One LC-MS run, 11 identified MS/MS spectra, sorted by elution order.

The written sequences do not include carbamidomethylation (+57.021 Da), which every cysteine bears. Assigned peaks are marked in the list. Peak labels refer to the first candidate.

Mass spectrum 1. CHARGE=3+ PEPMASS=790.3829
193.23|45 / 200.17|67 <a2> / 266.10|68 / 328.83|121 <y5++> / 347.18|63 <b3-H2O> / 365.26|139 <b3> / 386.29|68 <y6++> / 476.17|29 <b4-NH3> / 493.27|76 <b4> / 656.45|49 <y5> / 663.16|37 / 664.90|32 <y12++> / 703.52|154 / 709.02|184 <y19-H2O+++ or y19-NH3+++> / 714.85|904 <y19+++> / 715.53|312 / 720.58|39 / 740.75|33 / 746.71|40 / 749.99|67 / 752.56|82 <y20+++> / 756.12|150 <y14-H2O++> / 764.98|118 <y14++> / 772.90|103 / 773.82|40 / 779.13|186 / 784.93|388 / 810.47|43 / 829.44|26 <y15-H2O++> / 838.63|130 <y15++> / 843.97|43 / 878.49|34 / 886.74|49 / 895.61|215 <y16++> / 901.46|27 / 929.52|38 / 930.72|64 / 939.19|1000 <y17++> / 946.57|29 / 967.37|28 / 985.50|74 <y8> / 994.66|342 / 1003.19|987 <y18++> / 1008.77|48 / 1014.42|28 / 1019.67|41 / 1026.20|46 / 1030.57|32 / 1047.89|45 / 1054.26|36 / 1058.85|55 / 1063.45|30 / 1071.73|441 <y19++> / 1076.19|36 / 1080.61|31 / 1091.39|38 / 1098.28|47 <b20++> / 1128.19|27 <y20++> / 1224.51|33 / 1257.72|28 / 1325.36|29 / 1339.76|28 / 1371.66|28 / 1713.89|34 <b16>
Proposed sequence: NLHQSNFSLSGAQVDDNNPRR, 0.99
PTMs: none
Molecular formula: C97H153N35O35
Cleavages seen: 12 of 20
Source protein: Dihydropyrimidinase-related protein 1 isoform X1 (CRMP1, A0ABM5GHC8)
Location: 647-667

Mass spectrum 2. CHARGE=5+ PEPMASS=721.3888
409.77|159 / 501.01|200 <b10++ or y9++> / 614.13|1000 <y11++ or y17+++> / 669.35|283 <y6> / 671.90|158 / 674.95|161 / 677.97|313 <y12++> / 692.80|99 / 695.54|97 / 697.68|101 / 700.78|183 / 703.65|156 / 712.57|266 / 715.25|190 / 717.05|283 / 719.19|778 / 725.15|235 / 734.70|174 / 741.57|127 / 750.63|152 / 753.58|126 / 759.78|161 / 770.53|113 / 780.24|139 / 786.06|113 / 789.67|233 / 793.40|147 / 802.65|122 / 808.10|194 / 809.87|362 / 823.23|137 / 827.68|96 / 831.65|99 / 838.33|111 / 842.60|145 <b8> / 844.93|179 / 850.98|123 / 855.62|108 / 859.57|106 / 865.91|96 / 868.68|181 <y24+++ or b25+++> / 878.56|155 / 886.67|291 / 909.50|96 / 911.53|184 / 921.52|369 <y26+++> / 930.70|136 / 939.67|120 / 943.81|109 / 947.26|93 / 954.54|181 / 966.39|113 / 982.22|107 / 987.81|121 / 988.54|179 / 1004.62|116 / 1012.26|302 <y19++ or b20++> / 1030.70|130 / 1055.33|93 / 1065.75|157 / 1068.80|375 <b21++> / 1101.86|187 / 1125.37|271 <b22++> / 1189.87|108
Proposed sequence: GKSQQLTVSAAQKPRPSSGNLLQPEAPYGPPRSR, 0.90
PTMs: none
Molecular formula: C155H256N50O49
Cleavages seen: 4 of 33
Source protein: Ras/Rap GTPase-activating protein SynGAP isoform X1 (SYNGAP1, A0ABM5FCV5)
Location: 997-1030

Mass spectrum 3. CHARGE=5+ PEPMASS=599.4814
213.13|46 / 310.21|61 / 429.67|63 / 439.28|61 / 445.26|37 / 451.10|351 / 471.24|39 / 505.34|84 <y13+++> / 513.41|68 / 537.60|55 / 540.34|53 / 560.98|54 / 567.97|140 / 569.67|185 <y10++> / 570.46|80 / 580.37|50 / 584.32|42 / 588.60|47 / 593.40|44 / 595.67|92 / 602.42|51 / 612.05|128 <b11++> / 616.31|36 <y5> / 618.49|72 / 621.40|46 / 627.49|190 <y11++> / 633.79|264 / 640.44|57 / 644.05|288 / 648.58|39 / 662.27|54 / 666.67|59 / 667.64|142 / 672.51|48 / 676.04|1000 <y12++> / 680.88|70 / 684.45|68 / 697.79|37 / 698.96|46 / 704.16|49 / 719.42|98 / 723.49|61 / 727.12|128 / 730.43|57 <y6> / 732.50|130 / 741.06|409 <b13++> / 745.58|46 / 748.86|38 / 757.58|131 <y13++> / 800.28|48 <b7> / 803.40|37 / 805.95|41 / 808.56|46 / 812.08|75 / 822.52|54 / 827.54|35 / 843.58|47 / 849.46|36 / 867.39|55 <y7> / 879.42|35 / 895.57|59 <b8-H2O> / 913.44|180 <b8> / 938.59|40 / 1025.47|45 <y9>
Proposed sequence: APFNNQKLPPDEEYPDLSAHNNHM[Oxidation]AK, 0.99
PTMs: oxidation on M24
Molecular formula: C130H193N37O43S
Cleavages seen: 11 of 25
Source protein: creatine kinase (CKB, A0A6J0UZ67)
Location: 2-27

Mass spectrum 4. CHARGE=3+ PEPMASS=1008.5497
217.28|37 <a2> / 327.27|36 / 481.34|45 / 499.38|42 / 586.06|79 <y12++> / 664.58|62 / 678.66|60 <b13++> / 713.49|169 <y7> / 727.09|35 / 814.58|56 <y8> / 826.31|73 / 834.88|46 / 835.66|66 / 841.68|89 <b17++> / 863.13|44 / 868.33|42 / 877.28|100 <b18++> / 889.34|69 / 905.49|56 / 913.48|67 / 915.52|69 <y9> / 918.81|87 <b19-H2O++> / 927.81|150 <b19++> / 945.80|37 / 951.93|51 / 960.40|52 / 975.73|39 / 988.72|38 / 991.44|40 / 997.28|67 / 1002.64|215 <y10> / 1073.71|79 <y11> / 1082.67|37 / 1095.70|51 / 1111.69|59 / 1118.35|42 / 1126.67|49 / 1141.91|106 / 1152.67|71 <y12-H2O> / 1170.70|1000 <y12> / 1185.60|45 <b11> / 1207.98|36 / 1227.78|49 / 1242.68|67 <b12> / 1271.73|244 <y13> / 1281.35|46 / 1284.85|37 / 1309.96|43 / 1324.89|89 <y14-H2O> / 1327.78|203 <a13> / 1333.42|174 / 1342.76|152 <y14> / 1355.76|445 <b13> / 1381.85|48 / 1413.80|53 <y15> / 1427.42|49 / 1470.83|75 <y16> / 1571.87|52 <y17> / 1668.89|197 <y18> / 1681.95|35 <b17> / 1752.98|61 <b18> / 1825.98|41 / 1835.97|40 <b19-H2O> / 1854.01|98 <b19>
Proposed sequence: MIQTKRPASTAGLPTGAATPASTTPGVATIR, 0.90
PTMs: none
Molecular formula: C129H223N39O42S
Cleavages seen: 14 of 30
Source protein: Protein MTSS 2 isoform X1 (MTSS2, A0ABM5ETM4)
Location: 496-526

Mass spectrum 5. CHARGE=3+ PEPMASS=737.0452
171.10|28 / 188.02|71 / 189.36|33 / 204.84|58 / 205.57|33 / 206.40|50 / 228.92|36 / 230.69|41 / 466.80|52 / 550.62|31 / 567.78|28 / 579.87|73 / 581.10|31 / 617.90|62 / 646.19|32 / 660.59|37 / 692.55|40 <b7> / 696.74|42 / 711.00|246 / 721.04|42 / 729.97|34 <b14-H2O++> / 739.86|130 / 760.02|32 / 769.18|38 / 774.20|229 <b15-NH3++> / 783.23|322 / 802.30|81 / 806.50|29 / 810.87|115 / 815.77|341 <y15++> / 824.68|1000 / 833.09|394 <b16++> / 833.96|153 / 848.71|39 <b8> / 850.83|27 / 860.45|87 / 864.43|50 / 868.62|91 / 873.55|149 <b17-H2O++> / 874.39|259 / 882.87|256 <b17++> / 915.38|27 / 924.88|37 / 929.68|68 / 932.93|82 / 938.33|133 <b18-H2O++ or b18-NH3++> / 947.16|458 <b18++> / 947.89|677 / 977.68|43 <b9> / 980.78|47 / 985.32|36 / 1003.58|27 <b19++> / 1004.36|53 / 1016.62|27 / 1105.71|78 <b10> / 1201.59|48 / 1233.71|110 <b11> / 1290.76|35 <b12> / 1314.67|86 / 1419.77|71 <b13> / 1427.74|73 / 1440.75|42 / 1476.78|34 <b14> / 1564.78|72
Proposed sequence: TAGVHIIREQQGEGSTVEINA, 0.99
PTMs: none
Molecular formula: C92H153N29O34
Cleavages seen: 13 of 20
Source protein: Hepatic and glial cell adhesion molecule (HEPACAM, A0ABM5EPC7)
Location: 398-418

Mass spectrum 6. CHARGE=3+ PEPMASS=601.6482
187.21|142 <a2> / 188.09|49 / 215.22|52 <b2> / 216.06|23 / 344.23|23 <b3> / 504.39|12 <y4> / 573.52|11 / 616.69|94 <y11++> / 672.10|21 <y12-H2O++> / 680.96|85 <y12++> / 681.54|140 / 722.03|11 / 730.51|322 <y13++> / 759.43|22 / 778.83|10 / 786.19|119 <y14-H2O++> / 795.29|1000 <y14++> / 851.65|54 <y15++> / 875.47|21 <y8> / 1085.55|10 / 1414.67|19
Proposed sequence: TLEVESLRGANESLER, 0.90
PTMs: none
Molecular formula: C74H127N23O29
Cleavages seen: 7 of 15
Source protein: Alpha-internexin (INA, A0A6J0TDK1)
Location: 305-320

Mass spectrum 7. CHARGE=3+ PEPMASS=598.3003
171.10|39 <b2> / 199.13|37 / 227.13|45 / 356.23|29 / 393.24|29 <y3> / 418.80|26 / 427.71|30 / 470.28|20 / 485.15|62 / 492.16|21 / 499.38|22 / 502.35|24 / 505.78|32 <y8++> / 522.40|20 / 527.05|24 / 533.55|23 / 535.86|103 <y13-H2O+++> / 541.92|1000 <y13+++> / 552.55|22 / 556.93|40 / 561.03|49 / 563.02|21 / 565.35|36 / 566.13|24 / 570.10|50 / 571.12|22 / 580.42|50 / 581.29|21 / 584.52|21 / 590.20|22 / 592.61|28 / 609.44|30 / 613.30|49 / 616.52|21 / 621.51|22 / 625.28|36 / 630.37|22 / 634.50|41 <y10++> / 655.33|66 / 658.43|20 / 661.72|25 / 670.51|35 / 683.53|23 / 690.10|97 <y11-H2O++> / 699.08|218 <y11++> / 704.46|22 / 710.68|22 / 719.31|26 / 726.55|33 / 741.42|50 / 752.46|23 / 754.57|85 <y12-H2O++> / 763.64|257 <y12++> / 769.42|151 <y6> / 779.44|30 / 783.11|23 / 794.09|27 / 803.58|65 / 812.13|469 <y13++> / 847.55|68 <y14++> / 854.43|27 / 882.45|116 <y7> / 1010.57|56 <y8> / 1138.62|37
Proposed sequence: VAPEEEQKLNDFFAR, 0.99
PTMs: none
Molecular formula: C80H121N21O26
Cleavages seen: 9 of 14
Source protein: Glucose-6-phosphate 1-dehydrogenase (G6PD, A0ABM5FQB2)
Location: 125-139

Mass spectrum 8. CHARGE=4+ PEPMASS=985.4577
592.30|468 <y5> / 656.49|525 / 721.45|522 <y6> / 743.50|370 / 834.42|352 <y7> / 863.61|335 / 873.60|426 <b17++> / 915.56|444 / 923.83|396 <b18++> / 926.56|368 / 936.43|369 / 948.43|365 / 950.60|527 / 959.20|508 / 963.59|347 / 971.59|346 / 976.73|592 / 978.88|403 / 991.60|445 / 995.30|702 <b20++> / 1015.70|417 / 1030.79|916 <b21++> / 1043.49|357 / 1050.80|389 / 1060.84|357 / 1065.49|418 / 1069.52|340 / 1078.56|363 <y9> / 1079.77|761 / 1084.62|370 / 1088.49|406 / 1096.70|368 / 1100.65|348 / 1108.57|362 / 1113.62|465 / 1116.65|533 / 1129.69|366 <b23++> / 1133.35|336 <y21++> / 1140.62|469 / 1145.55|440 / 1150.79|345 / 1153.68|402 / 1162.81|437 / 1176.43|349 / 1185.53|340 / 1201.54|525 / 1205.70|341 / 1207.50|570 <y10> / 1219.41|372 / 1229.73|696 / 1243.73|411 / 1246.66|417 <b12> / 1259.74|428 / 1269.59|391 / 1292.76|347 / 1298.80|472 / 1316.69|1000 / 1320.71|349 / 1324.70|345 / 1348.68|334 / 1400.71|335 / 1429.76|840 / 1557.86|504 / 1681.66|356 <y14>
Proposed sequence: APSKVTDALPEHELEGATAAAVVDDDEEEDIEAMQSR, 0.90
PTMs: none
Molecular formula: C163H260N44O67S
Cleavages seen: 12 of 36
Source protein: Charged multivesicular body protein 3 isoform X3 (LOC110080264, A0A6J0TT00)
Location: 287-323

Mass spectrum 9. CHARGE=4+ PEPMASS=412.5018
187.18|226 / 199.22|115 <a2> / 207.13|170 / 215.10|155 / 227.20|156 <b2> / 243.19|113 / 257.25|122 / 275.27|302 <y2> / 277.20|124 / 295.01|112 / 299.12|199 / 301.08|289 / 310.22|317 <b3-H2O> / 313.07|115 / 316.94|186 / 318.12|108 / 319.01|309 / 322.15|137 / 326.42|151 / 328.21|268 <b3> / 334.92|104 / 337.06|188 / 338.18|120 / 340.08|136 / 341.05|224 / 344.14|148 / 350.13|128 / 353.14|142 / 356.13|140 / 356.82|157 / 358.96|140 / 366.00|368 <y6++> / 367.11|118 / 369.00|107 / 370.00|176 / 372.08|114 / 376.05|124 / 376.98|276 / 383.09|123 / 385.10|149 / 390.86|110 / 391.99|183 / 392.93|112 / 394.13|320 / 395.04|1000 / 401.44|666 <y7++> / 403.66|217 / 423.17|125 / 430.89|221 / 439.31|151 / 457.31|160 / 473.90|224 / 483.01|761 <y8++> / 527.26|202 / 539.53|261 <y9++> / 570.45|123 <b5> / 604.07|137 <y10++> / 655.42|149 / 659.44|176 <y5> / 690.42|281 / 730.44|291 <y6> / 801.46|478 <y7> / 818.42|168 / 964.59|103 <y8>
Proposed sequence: ILTLELYAALRDKK, 0.99
PTMs: none
Molecular formula: C76H131N19O21
Cleavages seen: 9 of 13
Source protein: creatine kinase (CKB, A0A6J0V223)
Location: 33-46

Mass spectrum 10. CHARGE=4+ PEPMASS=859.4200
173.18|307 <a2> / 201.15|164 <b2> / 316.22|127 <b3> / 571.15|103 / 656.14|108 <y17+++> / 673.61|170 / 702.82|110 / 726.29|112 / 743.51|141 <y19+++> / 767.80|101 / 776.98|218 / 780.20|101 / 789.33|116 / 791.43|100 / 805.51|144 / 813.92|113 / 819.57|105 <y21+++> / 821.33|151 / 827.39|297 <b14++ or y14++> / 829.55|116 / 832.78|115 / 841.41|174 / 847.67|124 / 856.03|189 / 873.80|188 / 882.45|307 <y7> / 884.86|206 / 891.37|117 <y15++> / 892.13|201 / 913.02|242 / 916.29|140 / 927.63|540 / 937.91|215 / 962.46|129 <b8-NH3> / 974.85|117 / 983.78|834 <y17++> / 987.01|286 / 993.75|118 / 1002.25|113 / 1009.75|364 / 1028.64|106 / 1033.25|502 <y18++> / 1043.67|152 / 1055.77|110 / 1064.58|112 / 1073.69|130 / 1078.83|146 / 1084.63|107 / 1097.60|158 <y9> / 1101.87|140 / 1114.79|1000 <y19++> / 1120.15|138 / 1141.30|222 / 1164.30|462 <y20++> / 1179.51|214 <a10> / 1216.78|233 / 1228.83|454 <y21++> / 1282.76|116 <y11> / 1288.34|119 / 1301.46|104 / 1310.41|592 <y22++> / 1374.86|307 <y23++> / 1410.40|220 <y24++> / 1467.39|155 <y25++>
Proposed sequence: SLDWNAEYEVYVIAENQQGKSKPAQYTFR, 0.99
PTMs: none
Molecular formula: C155H228N40O49
Cleavages seen: 15 of 28
Source protein: Neural cell adhesion molecule 1 isoform X1 (NCAM1, A0ABM5EQI5)
Location: 674-702

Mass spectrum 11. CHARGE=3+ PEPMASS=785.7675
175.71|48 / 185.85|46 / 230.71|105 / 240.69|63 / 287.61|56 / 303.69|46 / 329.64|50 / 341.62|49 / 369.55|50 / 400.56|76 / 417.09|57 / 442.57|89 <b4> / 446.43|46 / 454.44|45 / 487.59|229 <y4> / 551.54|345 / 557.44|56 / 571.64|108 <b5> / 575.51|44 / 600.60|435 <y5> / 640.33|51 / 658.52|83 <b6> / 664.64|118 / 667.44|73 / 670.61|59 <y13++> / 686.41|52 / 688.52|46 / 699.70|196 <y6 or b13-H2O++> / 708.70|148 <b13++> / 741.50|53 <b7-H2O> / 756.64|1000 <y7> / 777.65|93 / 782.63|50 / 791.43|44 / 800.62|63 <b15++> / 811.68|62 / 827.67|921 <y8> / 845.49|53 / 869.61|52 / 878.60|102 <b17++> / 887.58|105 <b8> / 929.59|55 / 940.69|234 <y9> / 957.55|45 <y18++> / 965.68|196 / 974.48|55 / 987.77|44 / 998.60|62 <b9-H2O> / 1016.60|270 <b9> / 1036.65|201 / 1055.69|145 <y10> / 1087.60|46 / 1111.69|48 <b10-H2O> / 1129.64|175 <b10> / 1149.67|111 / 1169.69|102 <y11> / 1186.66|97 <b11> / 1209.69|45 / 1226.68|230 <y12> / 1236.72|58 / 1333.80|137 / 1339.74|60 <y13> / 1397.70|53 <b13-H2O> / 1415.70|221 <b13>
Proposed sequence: TKVIESTQELGNDLAGVIALQR, 0.99
PTMs: none
Molecular formula: C101H175N29O35
Cleavages seen: 13 of 21
Source protein: Spectrin beta chain (SPTBN1, A0ABM5FDW6)
Location: 975-996

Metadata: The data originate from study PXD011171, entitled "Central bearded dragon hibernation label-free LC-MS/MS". Source organism: Pogona vitticeps. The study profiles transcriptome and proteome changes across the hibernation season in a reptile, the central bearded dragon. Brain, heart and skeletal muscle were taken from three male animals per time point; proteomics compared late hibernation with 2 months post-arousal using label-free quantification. For digestion, trypsin was used. Acquisition was done on Orbitrap Fusion Lumos. The fragment scans are low resolution (about ±0.5 m/z).